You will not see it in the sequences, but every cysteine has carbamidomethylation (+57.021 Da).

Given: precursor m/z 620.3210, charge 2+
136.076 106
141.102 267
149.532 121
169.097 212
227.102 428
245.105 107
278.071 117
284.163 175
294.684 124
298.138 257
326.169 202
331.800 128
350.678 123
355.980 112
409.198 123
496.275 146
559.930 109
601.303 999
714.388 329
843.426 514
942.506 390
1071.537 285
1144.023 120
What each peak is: 601.303 (y_5) | 714.388 (y_6 +L) | 843.426 (y_7 +E) | 942.506 (y_8 +V) | 1071.537 (y_9 +E) | 169.097 (b_2 +AP) | 298.138 (b_3 +E) | 141.102 (a_2) | 227.102 (int(PE)) | 326.169 (int(PEV))
Rank 1: APEVELPSNQR [99%]
Calculated monoisotopic mass: 1238.6255 Da
Precursor mass error: +1.6 ppm
Matched intensity: 71%
Bond coverage: 5 of 10
Precursor neutral mass: 1238.627 Da
Order not shown by the fragments: A1-P2, P7-R11

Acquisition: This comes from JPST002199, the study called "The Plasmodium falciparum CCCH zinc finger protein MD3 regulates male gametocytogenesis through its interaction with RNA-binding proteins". Conditions of this sample: organism: Plasmodium falciparum. Cleavage enzyme: trypsin. Precursor fragmentation: HCD.